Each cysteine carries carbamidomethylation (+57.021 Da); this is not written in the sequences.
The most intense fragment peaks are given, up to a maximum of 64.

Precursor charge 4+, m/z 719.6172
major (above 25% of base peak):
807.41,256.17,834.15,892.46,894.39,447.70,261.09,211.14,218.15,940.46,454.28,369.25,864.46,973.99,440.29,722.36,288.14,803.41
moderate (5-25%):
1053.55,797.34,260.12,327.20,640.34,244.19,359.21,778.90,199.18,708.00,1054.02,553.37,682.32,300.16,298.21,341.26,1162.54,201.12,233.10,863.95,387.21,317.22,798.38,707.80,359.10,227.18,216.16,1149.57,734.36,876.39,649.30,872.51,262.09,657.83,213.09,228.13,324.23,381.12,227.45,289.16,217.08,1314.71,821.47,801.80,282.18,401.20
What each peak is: y2 = 218.15, y3 = 317.22, y4 = 454.28, y6 = 640.34, y7 = 803.41, y8 = 940.46, y9 = 1053.55, y11++ = 657.83, y12++ = 722.36, y13++ = 778.90, y14++ = 807.41, y15++ = 863.95, y16++ = 892.46, y17++ = 973.99, y18++ = 1054.02, b3 = 256.17, b4 = 369.25, b5 = 440.29, b6 = 553.37, b11 = 1149.57, y2-NH3 = 201.12, a4 = 341.26, int. LL-CO = 199.18, int. DT = 217.08, int. LL = 227.18, int. GLG = 228.13, int. ALL = 298.21, int. ALD = 300.16, int. CYG = 381.12, int. ALDT = 401.20
Shortlist: {"AALLALDTCYGLGLENFLHYADHVAK": 0.99}
Mods: only the fixed ones; Elemental formula: C131H199N33O38S; Monoisotopic mass: 2874.4375 Da; Precursor mass error: +0.8 ppm; Explained intensity: 55%; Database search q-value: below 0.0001; Protein: Peptidase, M16 (Pitrilysin) family (MXAN_1141, Q1DD72); Organism: Myxococcus xanthus; Order taken from the database: A1-L3, D7-T8, N16-F17, A21-D22, A25-K26

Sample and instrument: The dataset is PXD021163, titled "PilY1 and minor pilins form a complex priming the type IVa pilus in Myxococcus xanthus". Sample: Myxococcus xanthus DK 1622. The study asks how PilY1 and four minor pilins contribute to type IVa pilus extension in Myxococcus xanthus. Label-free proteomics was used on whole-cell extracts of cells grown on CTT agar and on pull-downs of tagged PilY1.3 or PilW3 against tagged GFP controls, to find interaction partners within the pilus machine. The sample: strain: DK1622 derivative. Protease: trypsin. Spectrometer: Q Exactive.